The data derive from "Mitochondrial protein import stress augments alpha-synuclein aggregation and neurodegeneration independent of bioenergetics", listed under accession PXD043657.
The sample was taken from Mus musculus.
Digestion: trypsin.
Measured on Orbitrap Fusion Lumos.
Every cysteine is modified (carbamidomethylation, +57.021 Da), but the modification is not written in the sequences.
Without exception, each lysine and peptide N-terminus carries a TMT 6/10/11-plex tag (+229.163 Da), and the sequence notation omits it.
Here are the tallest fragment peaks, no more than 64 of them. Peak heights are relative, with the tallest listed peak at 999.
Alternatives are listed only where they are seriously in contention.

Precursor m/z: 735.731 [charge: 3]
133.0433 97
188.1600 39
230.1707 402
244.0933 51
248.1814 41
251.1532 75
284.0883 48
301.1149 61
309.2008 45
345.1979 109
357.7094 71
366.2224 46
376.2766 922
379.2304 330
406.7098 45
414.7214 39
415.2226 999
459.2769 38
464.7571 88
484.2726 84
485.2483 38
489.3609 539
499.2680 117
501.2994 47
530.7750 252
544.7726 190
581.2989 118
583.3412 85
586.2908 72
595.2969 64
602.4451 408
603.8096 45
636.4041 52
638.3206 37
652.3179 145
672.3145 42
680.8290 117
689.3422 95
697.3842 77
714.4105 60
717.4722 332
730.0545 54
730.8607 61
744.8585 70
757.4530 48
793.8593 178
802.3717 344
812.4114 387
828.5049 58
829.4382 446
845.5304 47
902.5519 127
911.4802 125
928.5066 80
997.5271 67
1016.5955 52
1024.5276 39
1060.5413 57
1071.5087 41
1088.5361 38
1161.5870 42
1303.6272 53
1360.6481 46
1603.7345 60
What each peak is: 376.2766 y1 +K | 489.3609 y2 +I | 602.4451 y3 +L | 717.4722 y4 +D | 845.5304 y5 +Q | 902.5519 y6 +G | 1016.5955 y7 +N | 345.1979 b1 +D | 501.2994 b2 +R | 251.1532 b2^2 | 714.4105 b4 +VN | 357.7094 b4^2 | 829.4382 b5 +D | 415.2226 b5^2 | 928.5066 b6 +V | 464.7571 b6^2 | 1088.5361 b7 +C | 544.7726 b7^2 | 595.2969 b8^2 +T | 1303.6272 b9 +N | 652.3179 b9^2 | 1360.6481 b10 +G | 680.8290 b10^2 | 744.8585 b11^2 +Q | 1603.7345 b12 +D | 802.3717 b12^2 | 828.5049 y5-NH3 | 484.2726 b2-NH3 | 583.3412 b3-NH3 | 697.3842 b4-NH3 | 812.4114 b5-NH3 | 406.7098 b5-NH3^2 | 911.4802 b6-NH3 | 1071.5087 b7-NH3 | 586.2908 b8-H2O^2 | 672.3145 b10-NH3^2 | 793.8593 b12-NH3^2 | 1060.5413 a7 | 730.0545 precursor-NH3^3 | 244.0933 internal QD | 301.1149 internal GQD | 485.2483 internal RVND | 133.0433 C(cam) immonium | 230.1707 intact tag
Top hit: DRVNDVCTNGQDLIK
ID confidence: secure, 99%
Could also be: n/a
Modified residues: only the fixed ones
Cleavages seen: 13 of 14
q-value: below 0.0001
Protein match: Spectrin alpha chain, non-erythrocytic 1 (Sptan1, P16546)
Species: Mus musculus